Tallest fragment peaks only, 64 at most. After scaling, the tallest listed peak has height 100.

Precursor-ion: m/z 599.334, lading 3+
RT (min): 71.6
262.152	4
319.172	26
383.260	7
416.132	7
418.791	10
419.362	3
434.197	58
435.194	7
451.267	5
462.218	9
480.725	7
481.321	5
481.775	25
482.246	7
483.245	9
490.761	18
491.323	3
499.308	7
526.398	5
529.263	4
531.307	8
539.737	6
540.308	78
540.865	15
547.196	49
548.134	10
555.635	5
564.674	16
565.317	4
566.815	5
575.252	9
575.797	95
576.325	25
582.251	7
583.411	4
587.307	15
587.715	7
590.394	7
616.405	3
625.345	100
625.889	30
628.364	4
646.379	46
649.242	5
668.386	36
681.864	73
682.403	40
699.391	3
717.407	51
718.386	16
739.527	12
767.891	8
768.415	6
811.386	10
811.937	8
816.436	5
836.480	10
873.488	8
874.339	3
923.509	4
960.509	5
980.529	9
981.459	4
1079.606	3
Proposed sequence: (+304.21)-VTYPASGVAVLDGSR - 99%
Elemental formula: C73[13C]7H131N19[15N]2O25; Explained intensity: 22%; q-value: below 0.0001; Source protein: Penicillin amidase (KY5_7669c, A0A291QME1); Precursor neutral mass: 1794.980 Da; Order taken from the database: V1-Y3, P4-A5, A9-L11, S14-R15
Fragment assignments: [(434.20, "y4"), (717.41, "y7"), (668.39, "b3"), (319.17, "y3"), (836.48, "b5"), (980.53, "b7"), (873.49, "y9"), (383.26, "VAVL internal"), (435.19, "y4 13C"), (816.44, "y8"), (960.51, "y10"), (262.15, "y2"), (529.26, "y5-H2O"), (923.51, "b6"), (699.39, "y7-H2O"), (1079.61, "b8")]

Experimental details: organism=Streptomyces formicae. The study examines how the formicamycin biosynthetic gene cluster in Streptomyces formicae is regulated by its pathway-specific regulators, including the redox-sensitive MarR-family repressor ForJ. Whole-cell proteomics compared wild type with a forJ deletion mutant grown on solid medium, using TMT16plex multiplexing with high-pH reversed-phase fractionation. Recorded for this sample: material: whole-cell biomass; medium: SFM agar; time: 5 days growth. Proteins were subjected to digestion with trypsin. Fragmentation: CID; instrument: Orbitrap Eclipse.